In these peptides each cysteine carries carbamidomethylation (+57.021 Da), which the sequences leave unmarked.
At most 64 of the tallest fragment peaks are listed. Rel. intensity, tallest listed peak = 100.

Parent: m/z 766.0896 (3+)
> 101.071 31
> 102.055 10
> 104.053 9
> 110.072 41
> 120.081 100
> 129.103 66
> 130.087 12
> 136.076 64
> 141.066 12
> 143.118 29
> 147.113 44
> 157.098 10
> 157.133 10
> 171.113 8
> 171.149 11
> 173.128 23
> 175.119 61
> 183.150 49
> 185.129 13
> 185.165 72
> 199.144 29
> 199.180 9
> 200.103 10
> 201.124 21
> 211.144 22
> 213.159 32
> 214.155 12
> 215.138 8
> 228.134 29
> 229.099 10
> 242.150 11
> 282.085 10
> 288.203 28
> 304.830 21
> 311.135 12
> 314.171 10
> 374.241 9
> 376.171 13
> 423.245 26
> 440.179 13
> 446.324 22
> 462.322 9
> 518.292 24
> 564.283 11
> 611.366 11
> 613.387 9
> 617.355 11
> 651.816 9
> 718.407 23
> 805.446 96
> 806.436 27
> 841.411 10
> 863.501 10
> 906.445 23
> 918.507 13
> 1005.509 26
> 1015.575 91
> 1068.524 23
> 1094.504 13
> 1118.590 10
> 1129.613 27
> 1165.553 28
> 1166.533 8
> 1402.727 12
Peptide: VIPSTLAENAGLNPISTVTELR with an M+1 precursor
Posterior probability: 85%
Other possibilities: none close
Bonds covered: 10 of 21; Source protein: T-complex protein 1 subunit delta (CCT4, P50991); Residues: 460-481; Neutral mass: 2295.247 Da (M+1 peak); Residues whose order the peaks leave open: V1-I2, P3-L6, A7-L12, P14-I15, T19-E20
What each peak is: Imm-E at 102.055, y1 at 175.119, a2 at 185.165, b2 at 213.159, int. AGL at 242.150, y2 at 288.203, int. LAE at 314.171, y4 at 518.292, b6 at 611.366, y5 at 617.355, y6 at 718.407, y7 at 805.446, y9 at 1015.575, y10 at 1129.613

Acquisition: Taxonomy: Homo sapiens. Sample details: material: liver tissue; method: LC-MS/MS, Q Exactive HF. Peptides were fragmented with HCD.